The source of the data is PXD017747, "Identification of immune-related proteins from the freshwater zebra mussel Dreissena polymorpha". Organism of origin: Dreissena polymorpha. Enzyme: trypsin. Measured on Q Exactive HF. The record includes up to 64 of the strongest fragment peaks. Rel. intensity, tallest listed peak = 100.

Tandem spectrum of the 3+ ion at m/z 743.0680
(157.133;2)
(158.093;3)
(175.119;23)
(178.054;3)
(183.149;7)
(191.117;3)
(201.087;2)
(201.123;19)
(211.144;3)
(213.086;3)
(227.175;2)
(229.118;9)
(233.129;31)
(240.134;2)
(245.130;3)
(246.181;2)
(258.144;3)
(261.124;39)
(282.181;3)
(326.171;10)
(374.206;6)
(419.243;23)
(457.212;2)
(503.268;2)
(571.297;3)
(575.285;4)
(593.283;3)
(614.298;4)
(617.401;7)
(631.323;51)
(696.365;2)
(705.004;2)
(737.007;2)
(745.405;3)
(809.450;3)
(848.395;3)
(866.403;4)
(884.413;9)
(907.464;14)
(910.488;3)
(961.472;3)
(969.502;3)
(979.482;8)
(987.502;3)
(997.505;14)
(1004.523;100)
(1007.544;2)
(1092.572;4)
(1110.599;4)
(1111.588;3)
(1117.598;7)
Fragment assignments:
158.093,y1-NH3+
175.119,y1+
183.149,internal-LP-CO
201.087,b2+
201.123,internal-SL
211.144,internal-LP
213.086,internal-PD
227.175,internal-LL
229.118,internal-DI
233.129,internal-PY-CO
240.134,internal-GSL-H2O
245.130,internal-IM
258.144,internal-GSL
261.124,internal-PY
326.171,internal-IPD
374.206,internal-LPY
419.243,y3+
457.212,internal-PDIM
575.285,b5-H2O+
614.298,y5-NH3+
631.323,y5+
809.450,y14-NH3++
866.403,b8-H2O+
884.413,b8+
907.464,y7+
969.502,a9+
979.482,b9-H2O+
987.502,y8-NH3+
997.505,b9+
1004.523,y8+
1092.572,b10-H2O+
1117.598,y9+
Suggested sequence: EATKYFGSLLLPYIPDIMR, probability 99%
Chemical formula: C105H163N23O28S
Mass error: +2.8 ppm
Explained intensity: 88%
Bonds covered: 9 of 18
Precursor neutral mass: 2226.182 Da